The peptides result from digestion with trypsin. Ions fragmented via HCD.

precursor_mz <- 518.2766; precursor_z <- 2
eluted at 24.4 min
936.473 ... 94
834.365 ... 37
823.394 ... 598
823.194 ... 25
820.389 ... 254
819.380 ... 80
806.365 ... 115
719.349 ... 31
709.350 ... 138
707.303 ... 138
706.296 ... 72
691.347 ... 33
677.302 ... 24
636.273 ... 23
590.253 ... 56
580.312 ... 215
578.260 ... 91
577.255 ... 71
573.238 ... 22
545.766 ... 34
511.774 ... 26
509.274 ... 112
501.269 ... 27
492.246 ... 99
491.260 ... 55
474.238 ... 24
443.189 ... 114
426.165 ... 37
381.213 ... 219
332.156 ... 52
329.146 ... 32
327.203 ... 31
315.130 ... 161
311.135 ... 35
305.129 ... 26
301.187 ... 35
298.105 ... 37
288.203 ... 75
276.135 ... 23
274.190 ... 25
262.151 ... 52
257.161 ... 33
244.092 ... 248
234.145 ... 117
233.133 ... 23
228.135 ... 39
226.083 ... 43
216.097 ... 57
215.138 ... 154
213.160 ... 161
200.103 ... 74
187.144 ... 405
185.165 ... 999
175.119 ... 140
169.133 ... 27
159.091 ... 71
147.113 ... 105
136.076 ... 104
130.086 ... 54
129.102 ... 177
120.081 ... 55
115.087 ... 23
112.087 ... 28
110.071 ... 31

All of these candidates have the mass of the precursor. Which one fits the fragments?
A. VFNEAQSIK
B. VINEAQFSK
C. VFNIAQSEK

VINEAQFSK, labeled B.

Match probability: 99%
Interpreted peaks:
120.081	Imm-F
129.102	y1-H2O
130.086	y1-NH3
147.113	y1
185.165	a2
200.103	internal-AQ
213.160	b2
216.097	internal-NE-CO
226.083	internal-NE-H2O
228.135	internal-IN
234.145	y2
244.092	internal-NE
276.135	internal-QF
311.135	internal-EAQ-H2O
315.130	internal-NEA
327.203	b3
329.146	internal-EAQ
381.213	y3
443.189	internal-NEAQ
491.260	y4-H2O
492.246	y4-NH3
509.274	y4
580.312	y5
691.347	y6-H2O
709.350	y6
806.365	y7-NH3
823.394	y7
936.473	y8